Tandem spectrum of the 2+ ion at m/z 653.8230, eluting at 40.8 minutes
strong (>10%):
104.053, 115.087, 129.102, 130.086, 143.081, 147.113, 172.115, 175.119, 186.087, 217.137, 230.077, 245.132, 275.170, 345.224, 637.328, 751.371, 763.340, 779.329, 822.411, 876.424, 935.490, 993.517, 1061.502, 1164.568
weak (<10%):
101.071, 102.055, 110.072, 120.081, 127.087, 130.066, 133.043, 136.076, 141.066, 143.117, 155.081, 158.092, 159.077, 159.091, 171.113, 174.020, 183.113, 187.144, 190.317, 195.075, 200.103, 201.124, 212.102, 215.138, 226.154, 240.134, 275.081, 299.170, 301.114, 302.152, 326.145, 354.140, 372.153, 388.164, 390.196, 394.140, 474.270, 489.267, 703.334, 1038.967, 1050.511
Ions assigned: 102.06: imm(E), 115.09: a(2), 136.08: imm(Y), 143.08: b(2), 158.09: y(1)-NH3, 175.12: y(1), 186.09: int. AGG, 200.10: b(3), 230.08: int. GGD, 299.17: int. LAN, 301.11: int. AGGD, 345.22: y(3), 354.14: b(5)-H2O, 372.15: b(5), 474.27: y(4), 637.33: y(5), 751.37: y(6), 822.41: y(7), 935.49: y(8), 1050.51: y(9), 1164.57: y(11)
Top candidate: AAGGDLANYEAVR (0.99)
Calculated monoisotopic mass: 1305.6313 Da; Precursor error: +0.1 ppm; Explained intensity: 39%; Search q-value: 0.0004; Residues the ladder does not order: A11-V12

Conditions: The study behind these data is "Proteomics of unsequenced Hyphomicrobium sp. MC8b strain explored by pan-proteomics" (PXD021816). Taxonomy: Hyphomicrobium sp. MC8b. Sample conditions: strain: MC8b; material: cells; medium: mineral minimal medium; time: exponential phase; genome: PRJEB40967. Cleavage enzyme: trypsin. Recorded on Q Exactive HF.